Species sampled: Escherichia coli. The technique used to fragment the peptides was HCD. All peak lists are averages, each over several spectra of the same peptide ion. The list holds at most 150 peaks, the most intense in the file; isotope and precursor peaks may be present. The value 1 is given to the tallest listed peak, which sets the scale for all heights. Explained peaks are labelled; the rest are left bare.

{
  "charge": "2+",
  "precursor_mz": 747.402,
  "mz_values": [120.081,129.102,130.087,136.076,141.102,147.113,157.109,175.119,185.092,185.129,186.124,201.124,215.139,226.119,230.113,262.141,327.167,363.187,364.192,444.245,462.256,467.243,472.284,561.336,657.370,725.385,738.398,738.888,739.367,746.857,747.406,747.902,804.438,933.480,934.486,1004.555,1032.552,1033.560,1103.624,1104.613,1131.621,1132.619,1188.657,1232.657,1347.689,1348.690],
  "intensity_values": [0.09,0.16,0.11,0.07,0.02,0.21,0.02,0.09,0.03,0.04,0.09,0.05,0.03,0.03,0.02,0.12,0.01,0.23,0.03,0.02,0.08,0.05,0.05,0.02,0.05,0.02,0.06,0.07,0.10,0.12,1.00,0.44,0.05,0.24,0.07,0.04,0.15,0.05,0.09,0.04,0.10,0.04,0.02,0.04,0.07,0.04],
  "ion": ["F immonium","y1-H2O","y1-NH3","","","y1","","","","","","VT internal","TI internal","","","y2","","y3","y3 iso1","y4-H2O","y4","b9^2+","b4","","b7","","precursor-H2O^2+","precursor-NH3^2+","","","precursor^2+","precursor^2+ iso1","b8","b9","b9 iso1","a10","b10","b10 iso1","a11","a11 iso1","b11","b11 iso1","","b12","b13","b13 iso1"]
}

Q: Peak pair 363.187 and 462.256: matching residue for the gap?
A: Spacing 99.069 -> valine (V), residue mass 99.068.

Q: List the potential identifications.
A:
  RTTIGAGFEVVTDK: 0.99

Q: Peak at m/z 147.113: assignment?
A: m/z 147.113 is identified as y1, representing the last residue (K), charge 1+.

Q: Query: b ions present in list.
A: b4, b7, b8, b9, b10, b11, b12 and b13.

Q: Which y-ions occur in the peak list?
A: y1, y2, y3 and y4.